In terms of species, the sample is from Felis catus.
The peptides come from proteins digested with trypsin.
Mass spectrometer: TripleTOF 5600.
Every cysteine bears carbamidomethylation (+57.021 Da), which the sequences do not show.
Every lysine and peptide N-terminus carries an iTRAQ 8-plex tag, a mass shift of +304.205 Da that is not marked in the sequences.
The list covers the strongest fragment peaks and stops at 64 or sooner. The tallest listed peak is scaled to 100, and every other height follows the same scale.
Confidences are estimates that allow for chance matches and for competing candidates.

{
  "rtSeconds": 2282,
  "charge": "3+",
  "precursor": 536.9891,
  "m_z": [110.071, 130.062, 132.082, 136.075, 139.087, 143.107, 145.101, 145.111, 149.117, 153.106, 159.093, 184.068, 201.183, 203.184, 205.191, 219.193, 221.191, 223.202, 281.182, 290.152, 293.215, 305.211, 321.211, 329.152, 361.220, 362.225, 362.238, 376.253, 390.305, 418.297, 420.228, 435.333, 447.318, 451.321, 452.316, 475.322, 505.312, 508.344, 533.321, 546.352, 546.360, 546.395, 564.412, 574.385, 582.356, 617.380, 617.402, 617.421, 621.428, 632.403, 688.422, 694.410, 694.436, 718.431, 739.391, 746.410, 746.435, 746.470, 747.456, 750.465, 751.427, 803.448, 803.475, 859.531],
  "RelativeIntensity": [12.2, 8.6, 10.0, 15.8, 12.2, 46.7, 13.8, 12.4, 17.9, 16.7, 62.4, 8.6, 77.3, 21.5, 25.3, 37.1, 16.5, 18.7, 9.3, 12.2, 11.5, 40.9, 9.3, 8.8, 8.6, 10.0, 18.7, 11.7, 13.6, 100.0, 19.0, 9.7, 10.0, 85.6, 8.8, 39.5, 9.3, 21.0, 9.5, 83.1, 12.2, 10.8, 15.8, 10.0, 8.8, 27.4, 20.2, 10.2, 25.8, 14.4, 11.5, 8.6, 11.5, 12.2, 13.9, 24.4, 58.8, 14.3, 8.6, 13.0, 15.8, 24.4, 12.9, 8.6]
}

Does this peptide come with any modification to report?
No modification to report.

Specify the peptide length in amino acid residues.
The peptide has 9 residues.

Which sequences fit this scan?
LQAEIEGLK
ID confidence: 90%
Other possibilities: none

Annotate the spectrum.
{"390.305": "a1+", "418.297": "b1+", "451.321": "y1+", "546.352": "b2+", "546.395": "y2-H2O+", "564.412": "y2+", "617.402": "b3+", "621.428": "y3+", "746.435": "b4+", "750.465": "y4+", "859.531": "b5+"}